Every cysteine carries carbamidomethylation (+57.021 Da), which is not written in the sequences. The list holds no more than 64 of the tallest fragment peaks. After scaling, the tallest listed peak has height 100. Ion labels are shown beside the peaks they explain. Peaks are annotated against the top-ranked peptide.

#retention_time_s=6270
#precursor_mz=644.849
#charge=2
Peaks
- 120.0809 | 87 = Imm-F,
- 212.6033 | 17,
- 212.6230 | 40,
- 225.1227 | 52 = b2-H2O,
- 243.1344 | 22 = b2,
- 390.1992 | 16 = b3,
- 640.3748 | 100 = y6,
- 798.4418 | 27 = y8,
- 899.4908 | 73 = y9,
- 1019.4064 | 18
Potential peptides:
1. [Acetyl]-SLFTSAPASLPR (90%)
Modified residues: acetylation on the N-terminus
Molecular formula: C58H93N15O18
Calculated mass: 1287.6823 Da
Matched intensity: 83%
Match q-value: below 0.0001
Measured neutral mass: 1287.683 Da
Order taken from the database: S1-L2, S5-A6, P7-R12

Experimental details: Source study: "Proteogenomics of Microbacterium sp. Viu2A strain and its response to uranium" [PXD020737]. The sample was obtained from Microbacterium sp. Proteins separated briefly by SDS-PAGE, excised as polyacrylamide bands, trypsin-digested; peptides analysed by nanoLC-MS/MS on a Q Exactive HF with a 180-min gradient. Experimental condition: strain: Viu2A. The proteins were cleaved with trypsin. The instrument in this experiment was Q Exactive HF.